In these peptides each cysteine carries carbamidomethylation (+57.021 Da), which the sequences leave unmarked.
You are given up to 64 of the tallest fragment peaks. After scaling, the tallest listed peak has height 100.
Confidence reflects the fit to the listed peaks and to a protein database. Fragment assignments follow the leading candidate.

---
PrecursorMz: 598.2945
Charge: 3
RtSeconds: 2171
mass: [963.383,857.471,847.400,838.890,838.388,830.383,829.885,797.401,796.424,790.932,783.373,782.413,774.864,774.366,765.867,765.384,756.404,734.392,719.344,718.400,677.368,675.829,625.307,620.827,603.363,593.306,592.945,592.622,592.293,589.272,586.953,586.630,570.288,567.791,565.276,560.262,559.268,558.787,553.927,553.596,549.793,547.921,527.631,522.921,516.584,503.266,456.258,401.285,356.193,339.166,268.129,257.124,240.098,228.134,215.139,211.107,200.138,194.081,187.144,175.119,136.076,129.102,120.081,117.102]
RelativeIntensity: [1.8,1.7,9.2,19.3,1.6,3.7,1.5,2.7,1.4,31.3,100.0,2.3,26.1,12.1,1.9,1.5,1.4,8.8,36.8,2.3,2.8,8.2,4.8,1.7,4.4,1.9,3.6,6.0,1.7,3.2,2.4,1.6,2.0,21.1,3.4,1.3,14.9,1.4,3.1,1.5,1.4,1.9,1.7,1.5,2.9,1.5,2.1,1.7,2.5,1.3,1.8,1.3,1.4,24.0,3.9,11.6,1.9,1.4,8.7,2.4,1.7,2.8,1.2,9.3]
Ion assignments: y1+ +R (175.119); y3+ +LL (401.285); y5+ +AM (603.363); y6+ +D (718.400); y8++ +RM (503.266); y9++ +E (567.791); y10++ +D (625.307); y11++ +T (675.829); y12++ +S (719.344); y13++ +Q (783.373); y14++ +Q (847.400); b2+ +VQ (228.134); b3+ +Q (356.193); y9-H2O++ (558.787); y13-H2O++ (774.366); y13-NH3++ (774.864); y14-H2O++ (838.388); y14-NH3++ (838.890); b2-NH3+ (211.107); b3-NH3+ (339.166); a2+ (200.138); parent-H2O+++ (592.293); parent-NH3+++ (592.622); QQ internal (257.124)
Matches:
#1 VQQSTDERMDAMLLR (prob. 99%)
Monoisotopic mass: 1791.8608 Da
Intensity explained: 67%
Precursor neutral mass: 1791.862 Da
Stretches of unproven order: R8-M9, A11-M12

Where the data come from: Tandem mass spectra were obtained by HCD. Origin: chemical peptide synthesis.